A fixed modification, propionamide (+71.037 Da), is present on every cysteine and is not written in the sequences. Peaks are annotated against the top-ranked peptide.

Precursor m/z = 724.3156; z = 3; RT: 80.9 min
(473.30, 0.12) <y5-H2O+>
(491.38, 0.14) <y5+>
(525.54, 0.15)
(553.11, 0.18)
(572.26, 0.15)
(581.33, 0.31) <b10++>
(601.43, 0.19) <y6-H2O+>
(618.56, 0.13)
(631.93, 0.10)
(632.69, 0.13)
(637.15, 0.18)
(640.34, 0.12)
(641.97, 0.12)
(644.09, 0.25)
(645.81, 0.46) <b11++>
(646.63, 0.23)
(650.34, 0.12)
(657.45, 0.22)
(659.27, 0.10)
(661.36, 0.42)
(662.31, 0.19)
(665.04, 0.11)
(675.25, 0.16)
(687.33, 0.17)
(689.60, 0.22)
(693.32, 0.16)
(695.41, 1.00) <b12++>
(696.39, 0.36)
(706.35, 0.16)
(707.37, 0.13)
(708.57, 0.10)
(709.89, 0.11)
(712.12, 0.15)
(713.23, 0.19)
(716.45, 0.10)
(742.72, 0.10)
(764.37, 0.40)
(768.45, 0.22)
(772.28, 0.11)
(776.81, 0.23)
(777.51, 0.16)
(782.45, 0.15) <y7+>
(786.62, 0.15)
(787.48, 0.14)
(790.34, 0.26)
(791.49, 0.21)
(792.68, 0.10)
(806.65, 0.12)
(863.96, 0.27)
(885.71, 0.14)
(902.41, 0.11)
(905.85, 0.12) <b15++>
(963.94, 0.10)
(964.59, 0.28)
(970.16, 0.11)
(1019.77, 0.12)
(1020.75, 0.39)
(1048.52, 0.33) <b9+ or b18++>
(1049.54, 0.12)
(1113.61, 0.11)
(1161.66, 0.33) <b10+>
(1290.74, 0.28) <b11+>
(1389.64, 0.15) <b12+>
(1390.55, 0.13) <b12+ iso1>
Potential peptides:
1. ELGM(+15.99)EEEDVIEVYQEQTGG, 90%
Formula: C90H139N21O39S
Precursor error: -0.5 ppm
Backbone bonds with an ion: 5 of 18
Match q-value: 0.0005
Organism: Homo sapiens
Specificity: one end was not made by the enzyme
Order not fixed by the main ion series: E1-I10, Y13-Q14, Q16-G19

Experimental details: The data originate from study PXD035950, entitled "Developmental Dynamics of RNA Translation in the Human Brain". The material is from Homo sapiens. Sample details: material: neurons. Proteins were proteolysed with trypsin. Acquisition details: instrument LTQ Orbitrap Velos, fragmentation CID. The fragment scans are low resolution (about ±0.5 m/z).